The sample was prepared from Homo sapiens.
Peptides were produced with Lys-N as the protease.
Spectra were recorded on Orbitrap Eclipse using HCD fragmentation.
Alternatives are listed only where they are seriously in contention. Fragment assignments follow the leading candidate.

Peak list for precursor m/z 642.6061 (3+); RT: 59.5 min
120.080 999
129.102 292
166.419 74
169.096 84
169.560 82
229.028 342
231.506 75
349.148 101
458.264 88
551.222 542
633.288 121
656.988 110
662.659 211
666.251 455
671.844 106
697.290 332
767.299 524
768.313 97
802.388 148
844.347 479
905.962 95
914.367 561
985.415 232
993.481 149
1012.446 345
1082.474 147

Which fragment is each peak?
120.08 → F immonium
914.37 → y7+
551.22 → y4+
767.30 → y6+
844.35 → b6+
666.25 → y5+
1012.45 → b8+
697.29 → b5+
985.42 → y8+
1082.47 → y9+
633.29 → b5-CH4SO+
349.15 → b5++
169.10 → internal PA

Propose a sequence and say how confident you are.
KYEEM(ox)FPAFTDSREC(cam) [99%]